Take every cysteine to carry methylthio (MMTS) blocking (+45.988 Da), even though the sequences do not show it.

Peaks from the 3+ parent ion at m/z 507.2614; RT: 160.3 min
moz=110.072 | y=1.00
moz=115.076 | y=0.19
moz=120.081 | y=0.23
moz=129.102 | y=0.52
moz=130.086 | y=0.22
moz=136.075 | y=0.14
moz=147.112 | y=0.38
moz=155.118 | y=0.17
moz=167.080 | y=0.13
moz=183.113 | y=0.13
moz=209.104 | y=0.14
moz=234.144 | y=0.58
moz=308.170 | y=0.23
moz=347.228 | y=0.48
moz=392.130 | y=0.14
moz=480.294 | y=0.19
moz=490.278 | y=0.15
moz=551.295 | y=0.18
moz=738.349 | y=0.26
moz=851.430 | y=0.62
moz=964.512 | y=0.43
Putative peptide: M(ox)TVAHLIECLLSK
Match confidence: almost certain, 99%
Formula: C65H114N16O19S3 | Calculated monoisotopic mass: 1518.7608 Da | Precursor error: +1.0 ppm | Organism: Saccharomyces cerevisiae | Residues whose order the peaks leave open: M1-A4, E8-L10
Matched peaks: {"110.072": "immonium H", "851.430": "y(7)", "234.144": "y(2)", "129.102": "y(1)-H2O", "347.228": "y(3)", "964.512": "y(8)", "147.112": "y(1)", "738.349": "y(6)", "308.170": "int(VAH)", "130.086": "y(1)-NH3", "551.295": "y(9)(2+)", "209.104": "int(AH)", "392.130": "int(IEC)"}

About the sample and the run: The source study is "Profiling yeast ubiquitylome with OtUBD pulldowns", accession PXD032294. Sample source (organism): Saccharomyces cerevisiae. Recorded for this sample: material: whole cell lysate, affinity pulldown eluate; medium: YPD; time: mid-exponential phase. Protease: trypsin. Acquired on Q Exactive.